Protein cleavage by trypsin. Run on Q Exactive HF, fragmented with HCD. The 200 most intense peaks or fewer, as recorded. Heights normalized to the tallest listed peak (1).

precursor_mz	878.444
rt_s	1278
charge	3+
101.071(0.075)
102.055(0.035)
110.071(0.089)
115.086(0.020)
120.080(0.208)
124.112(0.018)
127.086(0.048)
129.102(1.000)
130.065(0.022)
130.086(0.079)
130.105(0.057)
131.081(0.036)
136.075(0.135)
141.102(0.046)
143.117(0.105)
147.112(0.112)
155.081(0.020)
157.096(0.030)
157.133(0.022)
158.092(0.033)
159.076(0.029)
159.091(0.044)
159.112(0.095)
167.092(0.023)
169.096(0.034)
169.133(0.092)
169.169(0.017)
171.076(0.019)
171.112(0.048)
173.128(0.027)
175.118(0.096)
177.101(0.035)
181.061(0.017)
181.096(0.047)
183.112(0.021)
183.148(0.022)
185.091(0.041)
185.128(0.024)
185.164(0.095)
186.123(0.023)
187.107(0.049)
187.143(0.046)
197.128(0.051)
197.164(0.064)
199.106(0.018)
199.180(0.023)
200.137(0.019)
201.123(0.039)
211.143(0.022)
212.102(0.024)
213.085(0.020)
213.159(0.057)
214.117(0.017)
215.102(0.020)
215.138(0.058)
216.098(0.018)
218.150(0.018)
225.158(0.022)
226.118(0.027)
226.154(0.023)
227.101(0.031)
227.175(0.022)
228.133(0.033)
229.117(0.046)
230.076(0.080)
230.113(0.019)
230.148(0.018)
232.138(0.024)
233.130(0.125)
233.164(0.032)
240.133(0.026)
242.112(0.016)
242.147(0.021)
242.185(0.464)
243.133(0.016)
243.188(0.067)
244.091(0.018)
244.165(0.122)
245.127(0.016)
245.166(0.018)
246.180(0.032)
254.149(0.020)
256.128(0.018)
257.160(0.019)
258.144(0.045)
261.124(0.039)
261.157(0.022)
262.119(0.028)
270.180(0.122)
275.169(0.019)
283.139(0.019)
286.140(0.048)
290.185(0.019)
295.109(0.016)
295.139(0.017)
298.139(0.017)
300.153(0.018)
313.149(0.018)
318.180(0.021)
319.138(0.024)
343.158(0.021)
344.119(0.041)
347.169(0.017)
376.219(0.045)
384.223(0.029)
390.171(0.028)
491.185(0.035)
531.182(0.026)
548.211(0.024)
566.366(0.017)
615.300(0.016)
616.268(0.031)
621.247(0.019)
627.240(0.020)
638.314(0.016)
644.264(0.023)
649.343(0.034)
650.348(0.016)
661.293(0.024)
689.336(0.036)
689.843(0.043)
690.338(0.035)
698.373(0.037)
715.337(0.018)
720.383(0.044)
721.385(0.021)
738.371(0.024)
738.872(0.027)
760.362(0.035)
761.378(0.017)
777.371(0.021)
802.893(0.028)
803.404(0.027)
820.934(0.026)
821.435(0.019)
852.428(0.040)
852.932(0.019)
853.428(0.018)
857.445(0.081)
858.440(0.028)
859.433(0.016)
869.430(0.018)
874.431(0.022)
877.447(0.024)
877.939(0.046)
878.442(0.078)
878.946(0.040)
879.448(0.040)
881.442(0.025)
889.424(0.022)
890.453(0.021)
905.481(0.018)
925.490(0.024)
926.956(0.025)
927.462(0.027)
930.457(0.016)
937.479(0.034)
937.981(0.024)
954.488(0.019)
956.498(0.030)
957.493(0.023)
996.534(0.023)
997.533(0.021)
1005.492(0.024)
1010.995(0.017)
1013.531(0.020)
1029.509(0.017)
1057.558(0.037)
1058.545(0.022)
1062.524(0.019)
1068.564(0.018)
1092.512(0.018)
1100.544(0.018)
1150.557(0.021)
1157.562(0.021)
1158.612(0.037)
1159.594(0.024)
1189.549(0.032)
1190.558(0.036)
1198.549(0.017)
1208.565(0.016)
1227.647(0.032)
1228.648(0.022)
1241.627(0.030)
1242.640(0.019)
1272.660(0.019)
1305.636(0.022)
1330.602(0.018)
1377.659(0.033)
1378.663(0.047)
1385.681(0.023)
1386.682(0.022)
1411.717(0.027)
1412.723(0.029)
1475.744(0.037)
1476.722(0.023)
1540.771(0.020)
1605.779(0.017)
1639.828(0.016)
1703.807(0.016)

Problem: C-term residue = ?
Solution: Lysine, i.e. K.

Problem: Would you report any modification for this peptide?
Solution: Yes: carbamidomethylation on the N-terminus and oxidation on M13.

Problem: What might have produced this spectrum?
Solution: (cam)-VINDNFGIVEGLM(ox)TTVHATTATQK, probability 85%

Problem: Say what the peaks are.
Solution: 129.102 is a1, 242.185 is a2, 120.080 is Imm-F, 233.130 is int(LM(ox)-CO), 270.180 is b2, 147.112 is y1, 143.117 is int(GI-CO), 185.164 is int(IV-CO), 110.071 is Imm-H, 857.445 is y8, 230.076 is int(ND), 130.086 is y1-NH3, 878.442 is precursor 3+, 101.071 is Imm-Q, 243.188 is a2 13C, 213.159 is int(IV), 130.105 is a1 13C, 171.112 is int(GI), 286.140 is int(VEG), 229.117 is int(VE), 376.219 is y3, 258.144 is y2-NH3, 720.383 is y7, 344.119 is int(NDN), 852.428 is y16 2+, 201.123 is int(TV), 261.124 is int(LM(ox)), 1057.558 is y10, 1475.744 is b13, 1158.612 is y11, 102.055 is Imm-E, 491.185 is int(NDNF), 760.362 is b6, 937.479 is y18 2+, 649.343 is y6, 228.133 is int(IN), 157.096 is b1, 956.498 is y9, 1412.723 is b13-CH4SO 13C, 384.223 is b3, 802.893 is y15 2+, 262.119 is int(NF), 738.872 is y14 2+ 13C, 173.128 is int(TV-CO), 1411.717 is b13-CH4SO, 212.102 is int(TQ-H2O), 319.138 is int(NFG), 738.371 is y14 2+, 937.981 is y18 2+ 13C, 957.493 is y9 13C, 1305.636 is y12, 183.112 is int(TV-H2O), 318.180 is int(FGI), 343.158 is int(IND), 721.385 is y7 13C, 230.113 is int(TQ), 852.932 is y16 2+ 13C, 275.169 is y2, 257.160 is y2-H2O, 200.137 is int(IN-CO), 905.481 is y18-CH4SO 2+, 853.428 is y16 2+ 13C2, 300.153 is int(EGL), 1198.549 is b11-NH3, 650.348 is y6 13C, 930.457 is b8

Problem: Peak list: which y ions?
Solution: y1, y2, y3, y6, y7, y8, y9, y10, y11, y12, y14, y15, y16 and y18.

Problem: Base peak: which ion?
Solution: You are looking at a1 at m/z 129.102, which corresponds to the first residue (V), charge 1+, minus CO.

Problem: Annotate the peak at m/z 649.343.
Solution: The identity of the m/z 649.343 peak is y6: the last 6 residues (TTATQK), charge 1+.

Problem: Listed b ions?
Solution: b1, b2, b3, b6, b8 and b13.